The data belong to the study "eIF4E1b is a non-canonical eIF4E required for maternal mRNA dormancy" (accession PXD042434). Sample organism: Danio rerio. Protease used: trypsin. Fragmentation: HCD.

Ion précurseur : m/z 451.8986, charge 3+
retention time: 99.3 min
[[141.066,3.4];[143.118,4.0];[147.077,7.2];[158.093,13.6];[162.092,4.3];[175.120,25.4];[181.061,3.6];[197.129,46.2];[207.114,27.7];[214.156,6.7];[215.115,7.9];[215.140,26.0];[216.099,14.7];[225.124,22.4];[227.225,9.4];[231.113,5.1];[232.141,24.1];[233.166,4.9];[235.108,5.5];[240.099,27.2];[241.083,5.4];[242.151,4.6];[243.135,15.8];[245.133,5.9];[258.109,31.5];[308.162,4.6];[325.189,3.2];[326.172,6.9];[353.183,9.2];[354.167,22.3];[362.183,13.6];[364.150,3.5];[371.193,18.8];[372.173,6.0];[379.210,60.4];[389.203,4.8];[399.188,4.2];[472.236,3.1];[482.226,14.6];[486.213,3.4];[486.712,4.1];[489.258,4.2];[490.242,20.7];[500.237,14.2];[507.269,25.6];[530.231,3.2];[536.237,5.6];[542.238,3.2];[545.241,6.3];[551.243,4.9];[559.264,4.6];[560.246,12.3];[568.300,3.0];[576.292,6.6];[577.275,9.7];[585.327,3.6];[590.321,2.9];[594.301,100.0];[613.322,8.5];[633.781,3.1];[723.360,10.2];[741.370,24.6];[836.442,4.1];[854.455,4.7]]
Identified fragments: 175.120 y1 +R | 232.141 y2 +G | 379.210 y3 +F | 507.269 y4 +Q | 594.301 y5 +S | 741.370 y6 +F | 854.455 y7 +L | 371.193 y9(3+) +EQ | 243.135 b2 +EL | 500.237 b4 +EQ | 613.322 b5 +L | 158.093 y1-NH3 | 215.115 y2-NH3 | 362.183 y3-NH3 | 489.258 y4-H2O | 490.242 y4-NH3 | 576.292 y5-H2O | 577.275 y5-NH3 | 723.360 y6-H2O | 836.442 y7-H2O | 225.124 b2-H2O | 354.167 b3-H2O | 482.226 b4-H2O | 215.140 a2 | 585.327 a5 | 207.114 internal-FS-CO | 214.156 internal-QL-CO | 216.099 internal-SQ | 235.108 internal-FS | 240.099 internal-EQ-H2O | 242.151 internal-QL | 258.109 internal-EQ
Candidates, best first: {"ELEQLFSQFGR": "confident, 99%"}
Mods: none
Chemical formula: C61H92N16O19
Calculated monoisotopic mass: 1352.6725 Da
Mass error: +1.1 ppm
Share of listed intensity explained: 75%
Backbone bonds with an ion: 8 of 10
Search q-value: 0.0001
Source protein: ELAV-like protein (elavl2, A0A2R8S0A2)
Protein positions: 169-179
Organism: Danio rerio